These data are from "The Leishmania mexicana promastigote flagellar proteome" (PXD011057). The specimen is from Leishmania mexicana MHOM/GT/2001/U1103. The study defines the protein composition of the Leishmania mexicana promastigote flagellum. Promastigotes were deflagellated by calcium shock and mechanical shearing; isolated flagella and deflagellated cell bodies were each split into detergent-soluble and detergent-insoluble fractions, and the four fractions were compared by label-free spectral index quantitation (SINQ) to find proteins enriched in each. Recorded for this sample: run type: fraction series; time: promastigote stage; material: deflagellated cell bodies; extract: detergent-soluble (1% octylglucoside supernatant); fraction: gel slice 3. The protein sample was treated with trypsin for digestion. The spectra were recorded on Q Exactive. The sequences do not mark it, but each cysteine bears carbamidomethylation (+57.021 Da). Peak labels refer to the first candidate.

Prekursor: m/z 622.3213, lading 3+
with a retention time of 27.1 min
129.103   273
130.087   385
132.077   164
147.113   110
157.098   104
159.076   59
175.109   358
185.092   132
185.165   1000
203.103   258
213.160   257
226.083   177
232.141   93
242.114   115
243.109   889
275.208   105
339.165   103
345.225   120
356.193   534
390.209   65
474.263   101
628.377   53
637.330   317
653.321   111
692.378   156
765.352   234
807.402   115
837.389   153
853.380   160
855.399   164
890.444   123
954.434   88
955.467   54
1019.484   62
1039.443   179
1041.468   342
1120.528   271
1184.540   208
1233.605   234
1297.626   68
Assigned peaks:
- 185.165: a2
- 356.193: int(INQ)
- 130.087: y1-17
- 129.103: y1-18
- 1120.528: y10-64
- 213.160: b2
- 1184.540: y10
- 692.378: y6
- 890.444: y8-64
- 807.402: y7
- 147.113: y1
- 275.208: y2
- 954.434: y8
- 1297.626: y11
- 1019.484: y9-64
- 628.377: y6-64
Putative peptide: VINQILTEM[Oxidation]DGM[Oxidation]NVKK (0.99)
Modified residues: oxidation on M9 and oxidation on M12
Monoisotopic mass: 1863.9434 Da
Error: -0.7 ppm
Share of listed intensity explained: 45%
Bonds covered: 8 of 15
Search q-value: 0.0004
From protein: Transitional endoplasmic reticulum ATPase,putative (LMXM_36_1370, E9ASQ6)
Protein positions: 588-603
Residues the ladder does not order: V1-I2, N3-I5, T7-E8, G11-V14